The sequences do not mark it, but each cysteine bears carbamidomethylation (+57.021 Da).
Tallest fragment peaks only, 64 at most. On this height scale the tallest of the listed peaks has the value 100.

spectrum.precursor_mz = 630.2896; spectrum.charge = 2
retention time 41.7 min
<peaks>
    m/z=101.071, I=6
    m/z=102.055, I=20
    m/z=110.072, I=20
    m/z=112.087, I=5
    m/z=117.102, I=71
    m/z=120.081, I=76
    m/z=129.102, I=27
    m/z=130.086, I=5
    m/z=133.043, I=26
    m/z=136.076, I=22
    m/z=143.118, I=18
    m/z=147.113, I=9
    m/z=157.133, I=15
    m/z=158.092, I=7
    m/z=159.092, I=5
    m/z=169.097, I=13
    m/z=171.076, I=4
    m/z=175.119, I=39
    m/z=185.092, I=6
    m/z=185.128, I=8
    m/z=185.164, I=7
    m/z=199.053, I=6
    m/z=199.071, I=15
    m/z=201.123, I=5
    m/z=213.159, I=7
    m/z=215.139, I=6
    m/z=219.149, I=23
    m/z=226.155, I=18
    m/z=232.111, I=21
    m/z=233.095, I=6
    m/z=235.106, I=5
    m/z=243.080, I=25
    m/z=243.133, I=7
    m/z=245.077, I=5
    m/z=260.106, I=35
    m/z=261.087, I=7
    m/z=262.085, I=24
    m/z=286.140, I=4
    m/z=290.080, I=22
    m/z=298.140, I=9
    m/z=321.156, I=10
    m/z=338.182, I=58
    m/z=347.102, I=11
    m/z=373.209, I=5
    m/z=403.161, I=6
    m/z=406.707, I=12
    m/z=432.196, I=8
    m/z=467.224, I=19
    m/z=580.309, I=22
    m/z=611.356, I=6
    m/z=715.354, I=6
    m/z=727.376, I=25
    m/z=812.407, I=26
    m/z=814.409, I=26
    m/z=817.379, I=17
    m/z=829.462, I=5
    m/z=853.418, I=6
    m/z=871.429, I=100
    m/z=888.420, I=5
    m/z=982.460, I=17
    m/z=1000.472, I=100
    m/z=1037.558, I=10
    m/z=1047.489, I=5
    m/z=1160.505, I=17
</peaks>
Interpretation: VCEGSFLEYR (0.99)
PTMs: only the fixed ones; Formula: C55H82N14O18S; Share of listed intensity explained: 62%; Bond coverage: 9 of 9; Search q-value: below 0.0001; Precursor neutral mass: 1258.565 Da; Residues whose order the peaks leave open: none
Peak annotations: 102.055 -> imm E; 112.087 -> imm R-NH3; 120.081 -> imm F; 133.043 -> imm C(cam); 136.076 -> imm Y; 158.092 -> y1-NH3; 175.119 -> y1; 215.139 -> internal LE-CO; 232.111 -> a2; 235.106 -> internal SF; 243.133 -> internal LE; 260.106 -> b2; 262.085 -> internal CE-CO; 290.080 -> internal CE; 321.156 -> y2-NH3; 338.182 -> y2; 347.102 -> internal CEG; 467.224 -> y3; 580.309 -> y4; 727.376 -> y5; 814.409 -> y6; 853.418 -> y7-H2O; 871.429 -> y7; 982.460 -> y8-H2O; 1000.472 -> y8; 1160.505 -> y9

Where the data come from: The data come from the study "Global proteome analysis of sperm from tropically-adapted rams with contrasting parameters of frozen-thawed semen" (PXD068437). Sample species: Ovis aries. The sample: strain: hair sheep. The peptides result from digestion with trypsin. What were the spectra measured on? Q Exactive Plus.